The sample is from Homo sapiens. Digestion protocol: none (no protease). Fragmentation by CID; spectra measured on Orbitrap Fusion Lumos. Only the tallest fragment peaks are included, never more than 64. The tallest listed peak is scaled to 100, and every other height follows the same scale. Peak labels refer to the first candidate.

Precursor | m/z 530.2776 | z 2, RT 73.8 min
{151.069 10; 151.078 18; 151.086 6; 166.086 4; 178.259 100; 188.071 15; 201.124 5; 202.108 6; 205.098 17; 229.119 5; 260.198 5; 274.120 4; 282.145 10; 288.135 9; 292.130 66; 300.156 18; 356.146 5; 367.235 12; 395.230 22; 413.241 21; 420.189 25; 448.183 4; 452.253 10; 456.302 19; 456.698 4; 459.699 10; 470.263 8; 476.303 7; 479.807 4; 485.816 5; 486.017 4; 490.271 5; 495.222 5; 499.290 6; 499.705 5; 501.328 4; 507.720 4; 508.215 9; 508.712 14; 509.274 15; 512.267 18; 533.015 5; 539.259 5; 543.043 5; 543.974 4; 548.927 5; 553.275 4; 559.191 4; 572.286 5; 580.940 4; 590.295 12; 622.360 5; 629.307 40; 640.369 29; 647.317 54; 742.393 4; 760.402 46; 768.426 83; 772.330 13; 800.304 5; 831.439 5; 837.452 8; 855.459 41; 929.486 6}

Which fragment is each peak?
205.098 -> y1+ | 292.130 -> y2+ | 420.189 -> y3+ | 590.295 -> y5+ | 647.317 -> y6+ | 760.402 -> y7+ | 831.439 -> y8+ | 229.119 -> b2+ | 300.156 -> b3+ | 413.241 -> b4+ | 470.263 -> b5+ | 640.369 -> b7+ | 768.426 -> b8+ | 855.459 -> b9+ | 274.120 -> y2-H2O+ | 572.286 -> y5-H2O+ | 629.307 -> y6-H2O+ | 742.393 -> y7-H2O+ | 282.145 -> b3-H2O+ | 395.230 -> b4-H2O+ | 452.253 -> b5-H2O+ | 509.274 -> b6-H2O+ | 622.360 -> b7-H2O+ | 837.452 -> b9-H2O+ | 201.124 -> a2+

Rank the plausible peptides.
EVALGGLQSW
Confidence in the match: very strong
Other possibilities: none

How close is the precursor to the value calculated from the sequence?
Since the calculated m/z is 530.2771, the error works out to +0.9 ppm.

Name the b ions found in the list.
b2, b3, b4, b5, b7, b8 and b9.